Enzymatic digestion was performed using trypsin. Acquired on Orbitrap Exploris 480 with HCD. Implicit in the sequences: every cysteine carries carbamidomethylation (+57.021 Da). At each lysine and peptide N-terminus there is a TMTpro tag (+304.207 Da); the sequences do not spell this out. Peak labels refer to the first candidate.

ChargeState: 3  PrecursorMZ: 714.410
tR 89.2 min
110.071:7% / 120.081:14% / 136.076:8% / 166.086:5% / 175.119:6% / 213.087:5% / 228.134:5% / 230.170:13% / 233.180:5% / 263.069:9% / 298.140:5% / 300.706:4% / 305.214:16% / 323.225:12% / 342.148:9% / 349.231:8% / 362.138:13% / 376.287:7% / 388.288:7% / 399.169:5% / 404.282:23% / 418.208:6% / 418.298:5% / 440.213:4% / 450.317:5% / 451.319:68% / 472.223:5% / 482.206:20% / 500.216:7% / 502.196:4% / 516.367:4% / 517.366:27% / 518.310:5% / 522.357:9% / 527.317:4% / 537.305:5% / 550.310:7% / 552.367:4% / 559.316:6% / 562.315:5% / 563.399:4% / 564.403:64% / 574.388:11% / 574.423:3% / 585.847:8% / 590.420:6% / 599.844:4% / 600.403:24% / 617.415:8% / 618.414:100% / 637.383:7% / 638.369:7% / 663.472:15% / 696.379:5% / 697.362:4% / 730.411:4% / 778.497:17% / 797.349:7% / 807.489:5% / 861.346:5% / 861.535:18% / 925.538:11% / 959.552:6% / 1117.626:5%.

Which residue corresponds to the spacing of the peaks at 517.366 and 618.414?
Observed 101.048, residue mass 101.048, matched to threonine (T).

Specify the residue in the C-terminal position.
That is lysine (K).

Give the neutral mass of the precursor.
Multiplying (m/z − 1.00728) by 3 gives a neutral mass of 2140.208 Da.

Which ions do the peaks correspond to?
- y1, 451.32
- y2, 564.40
- y3, 663.47
- y4, 778.50
- y5, 925.54
- b1, 404.28
- b2, 517.37
- b3, 618.41
- b6, 959.55
- b8, 1117.63
- y5-CH4SO, 861.54
- b3-H2O, 600.40
- a1, 376.29
- a3, 590.42
- internal M(+15.99)D, 263.07
- internal PPM(+15.99), 342.15
- internal VM(+15.99)D, 362.14
- internal PPM(+15.99)G, 399.17
- internal PPM(+15.99)GT, 500.22
- cleaved tag, 305.21

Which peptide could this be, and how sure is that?
- VLTPPM(+15.99)GTVM(+15.99)DVLK (confident, 99%)

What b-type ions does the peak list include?
b1, b2, b3, b6 and b8.

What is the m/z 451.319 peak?
You are looking at y1 at m/z 451.319, which corresponds to the last residue (K), charge 1+.